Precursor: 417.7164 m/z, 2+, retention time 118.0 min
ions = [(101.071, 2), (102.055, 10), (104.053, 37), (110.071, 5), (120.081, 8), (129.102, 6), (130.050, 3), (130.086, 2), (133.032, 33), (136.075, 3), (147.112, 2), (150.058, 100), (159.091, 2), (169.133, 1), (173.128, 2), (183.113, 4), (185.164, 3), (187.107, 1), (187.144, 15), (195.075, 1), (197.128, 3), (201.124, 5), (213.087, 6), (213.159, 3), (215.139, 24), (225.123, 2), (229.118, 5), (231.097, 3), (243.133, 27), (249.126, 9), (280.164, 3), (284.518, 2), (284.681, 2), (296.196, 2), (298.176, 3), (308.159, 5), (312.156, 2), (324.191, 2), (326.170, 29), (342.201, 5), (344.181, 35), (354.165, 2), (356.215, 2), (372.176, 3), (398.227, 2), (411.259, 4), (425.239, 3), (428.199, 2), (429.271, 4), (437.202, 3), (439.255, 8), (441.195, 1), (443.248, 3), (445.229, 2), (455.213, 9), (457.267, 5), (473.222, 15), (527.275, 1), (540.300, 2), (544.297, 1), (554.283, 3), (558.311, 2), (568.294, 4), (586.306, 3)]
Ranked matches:
1) IETIEVM | 0.95
Modified residues: none
Elemental formula: C36H63N7O13S
Error: -2.6 ppm
Bond coverage: 5 of 6
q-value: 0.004
Peak assignments: 102.055 imm. E, 104.053 imm. M, 150.058 y1, 201.124 int(EV-CO), 213.087 int(ET-H2O), 215.139 a2, 225.123 b2-H2O, 229.118 int(EV), 231.097 int(ET), 243.133 b2, 249.126 y2, 324.191 int(IEV-H2O), 326.170 b3-H2O, 342.201 int(IEV), 344.181 b3, 429.271 a4, 439.255 b4-H2O, 443.248 int(TIEV), 457.267 b4, 473.222 int(ETIE), 558.311 a5, 568.294 b5-H2O, 586.306 b5

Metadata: The material is from Homo sapiens. Recorded for this sample: material: brain; extract: sarkosyl-insoluble fraction; method: label-free LC-MS/MS, Q Exactive Plus. Protein cleavage by trypsin. Which fragmentation method? HCD.